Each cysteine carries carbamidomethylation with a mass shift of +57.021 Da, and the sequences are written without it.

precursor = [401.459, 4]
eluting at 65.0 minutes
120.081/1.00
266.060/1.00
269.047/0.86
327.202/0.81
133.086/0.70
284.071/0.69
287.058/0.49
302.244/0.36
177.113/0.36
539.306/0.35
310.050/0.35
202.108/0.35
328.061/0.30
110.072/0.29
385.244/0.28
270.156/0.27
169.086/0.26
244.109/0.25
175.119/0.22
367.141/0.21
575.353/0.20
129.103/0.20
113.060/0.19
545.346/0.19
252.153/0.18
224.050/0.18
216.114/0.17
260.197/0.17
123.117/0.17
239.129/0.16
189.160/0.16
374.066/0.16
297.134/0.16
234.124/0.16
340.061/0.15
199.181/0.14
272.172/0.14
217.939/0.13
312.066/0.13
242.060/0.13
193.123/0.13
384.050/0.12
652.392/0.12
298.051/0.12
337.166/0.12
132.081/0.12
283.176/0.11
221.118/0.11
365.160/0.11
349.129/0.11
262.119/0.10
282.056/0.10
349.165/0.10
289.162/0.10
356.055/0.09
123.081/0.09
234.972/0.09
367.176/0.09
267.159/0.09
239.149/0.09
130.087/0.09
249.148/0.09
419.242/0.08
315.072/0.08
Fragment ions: 120.08: immonium F | 539.31: y4 | 110.07: immonium H | 270.16: y4^2+ | 175.12: y1 | 652.39: y5 | 289.16: y2 | 267.16: y6^3+
Proposed peptide: AK[GG]DNFNFLHLNR [90%]
Explained intensity: 16% | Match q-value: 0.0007 | Protein match: ATPase family AAA domain-containing protein 2 (ATAD2, Q6PL18) | Location: 771-782 | Species: Homo sapiens | Precursor neutral mass: 1601.807 Da | Order not shown by the fragments: A1-N6, H9-L10

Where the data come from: Organism of origin: Homo sapiens. Enzymatic digestion was performed using trypsin. The spectra come from Q Exactive, and fragmentation was by HCD.